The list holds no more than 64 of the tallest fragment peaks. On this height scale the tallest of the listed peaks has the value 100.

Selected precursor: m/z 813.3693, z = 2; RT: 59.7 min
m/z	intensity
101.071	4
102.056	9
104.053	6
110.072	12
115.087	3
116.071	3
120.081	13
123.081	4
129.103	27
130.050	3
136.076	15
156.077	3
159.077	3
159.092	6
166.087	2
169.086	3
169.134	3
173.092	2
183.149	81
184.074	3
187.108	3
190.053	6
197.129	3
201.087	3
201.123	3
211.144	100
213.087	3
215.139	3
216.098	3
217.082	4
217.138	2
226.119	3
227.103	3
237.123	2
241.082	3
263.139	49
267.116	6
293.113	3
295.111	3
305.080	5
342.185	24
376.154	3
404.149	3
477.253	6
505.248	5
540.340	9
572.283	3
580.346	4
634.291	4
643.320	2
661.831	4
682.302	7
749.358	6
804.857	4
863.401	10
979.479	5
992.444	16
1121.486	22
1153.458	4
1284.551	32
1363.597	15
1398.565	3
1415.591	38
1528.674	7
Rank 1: PLMYEENSRENPF
ID confidence: 99%
PTMs: none
Formula: C71H104N18O24S
Calculated mass: 1624.7192 Da
Matched intensity: 75%
Cleavages seen: 9 of 12
Peak annotations:
Imm-E: 102.06
Imm-M: 104.05
Imm-F: 120.08
Imm-Y: 136.08
y1: 166.09
a2: 183.15
b2: 211.14
y2: 263.14
internal-MY-CO: 267.12
internal-YE: 293.11
internal-MY: 295.11
b3: 342.19
a4: 477.25
b4: 505.25
b5: 634.29
b11²⁺: 682.30
y6: 749.36
prec-NH3²⁺: 804.86
y7: 863.40
y8: 992.44
y9: 1121.49
y10: 1284.55
b11: 1363.60
y11-NH3: 1398.57
y11: 1415.59
y12: 1528.67

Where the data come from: The sample was prepared from Mus musculus. Heat-stabilized tissue extracted with 0.5% acetic acid or 6 M urea, 10 kDa MWCO filtration, C8 StageTips, no reduction/alkylation; nano-LC C18 160 min gradient on Q Exactive/QE HF, top6 HCD DDA. Conditions of this sample: material: brain; strain: C57BL/KS; genotype: Lepr db/+; health: lean control; time: age 15 weeks. Measurement was carried out with no protease digestion. The fragmentation method was HCD.